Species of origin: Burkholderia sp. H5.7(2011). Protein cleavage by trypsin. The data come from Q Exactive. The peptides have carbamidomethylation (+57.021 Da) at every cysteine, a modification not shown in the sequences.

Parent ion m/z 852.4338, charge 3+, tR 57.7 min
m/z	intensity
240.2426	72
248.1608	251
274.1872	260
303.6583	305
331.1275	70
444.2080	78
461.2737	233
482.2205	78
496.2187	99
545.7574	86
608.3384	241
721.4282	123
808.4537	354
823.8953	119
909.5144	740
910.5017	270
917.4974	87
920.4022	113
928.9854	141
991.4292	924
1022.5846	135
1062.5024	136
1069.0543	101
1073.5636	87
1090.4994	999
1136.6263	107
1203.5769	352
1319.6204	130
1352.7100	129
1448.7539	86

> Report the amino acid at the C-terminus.
Lysine [K].

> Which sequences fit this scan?
MTREDWTAVIDTNLTSLFNVTK
Match probability: 99%

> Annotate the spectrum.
{"248.1608": "y_2", "331.1275": "int. DTN", "444.2080": "int. IDTN", "461.2737": "y_4", "496.2187": "b_8^2+", "545.7574": "b_9^2+", "608.3384": "y_5", "721.4282": "y_6", "808.4537": "y_7", "823.8953": "b_14^2+", "909.5144": "y_8", "920.4022": "b_7", "991.4292": "b_8", "1022.5846": "y_9", "1062.5024": "a_9", "1090.4994": "b_9", "1136.6263": "y_10", "1203.5769": "b_10", "1352.7100": "y_12", "1448.7539": "y_13-NH3"}